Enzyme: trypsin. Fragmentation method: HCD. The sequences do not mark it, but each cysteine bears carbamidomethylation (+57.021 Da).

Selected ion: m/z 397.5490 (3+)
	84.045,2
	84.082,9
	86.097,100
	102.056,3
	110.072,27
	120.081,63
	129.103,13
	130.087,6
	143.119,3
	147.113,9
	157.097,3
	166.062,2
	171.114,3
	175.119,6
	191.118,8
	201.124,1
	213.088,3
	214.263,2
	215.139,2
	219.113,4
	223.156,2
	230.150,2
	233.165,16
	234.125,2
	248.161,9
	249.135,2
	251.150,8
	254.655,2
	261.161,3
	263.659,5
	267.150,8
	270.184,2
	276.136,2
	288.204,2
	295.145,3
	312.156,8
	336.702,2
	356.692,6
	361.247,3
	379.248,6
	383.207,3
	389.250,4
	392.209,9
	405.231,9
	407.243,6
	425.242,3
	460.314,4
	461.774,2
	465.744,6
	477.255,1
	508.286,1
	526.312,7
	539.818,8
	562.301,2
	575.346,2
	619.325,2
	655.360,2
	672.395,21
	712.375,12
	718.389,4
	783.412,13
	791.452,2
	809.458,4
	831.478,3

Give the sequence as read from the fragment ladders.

From precursor m/z 397.5490 and charge 3+, the neutral mass comes to 1189.625 Da.

y fragments, read from the C-terminus, starting with one water and one proton (19.018):
y1 175.119: +156.101 = R
y2 288.204: +113.085 = L/I
y3 389.250: +101.046 = T
y4 526.312: +137.062 = H
y5 655.360: +129.048 = E
y6 712.375: +57.015 = G
y7 783.412: +71.037 = A
Gap between the last y ion and the whole peptide (MH+): 407.22 = an unassigned stretch

These steps get as far as [407.22 Da]AGEHTLR, leaving the gaps open. I and L are not distinguished.

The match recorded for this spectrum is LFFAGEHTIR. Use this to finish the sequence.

- LFF: calculated 407.221, observed 407.22
Its calculated mass is 1189.624 Da, and the precursor gives 1189.625.

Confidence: confident
Matched peaks:
imm L/I: 86.097
imm F: 120.081
imm H: 110.072
a2: 233.165
y7: 783.412
y6: 712.375
y7^2: 392.209
internal FA-CO: 191.118
internal FF-CO: 267.150
y4: 526.312
y1: 175.119
y6^2: 356.692
y8^2: 465.744
y4^2: 263.659
y3: 389.250
internal FA: 219.113
y7-H2O^2: 383.207
b2: 261.161
internal FF: 295.145
imm E: 102.056
y2: 288.204
y5: 655.360
y4-H2O^2: 254.655
internal FAG: 276.136
internal TI: 215.139
imm E-H2O: 84.045
Looks chimeric with: LGVLHPDVITK (3+, m/z 397.91): y1 147.113, b2 171.114, y2 248.161, b3 270.184, y3 361.247, y4 460.314, y5 575.346, y6 672.395, y7 809.458, b8 831.478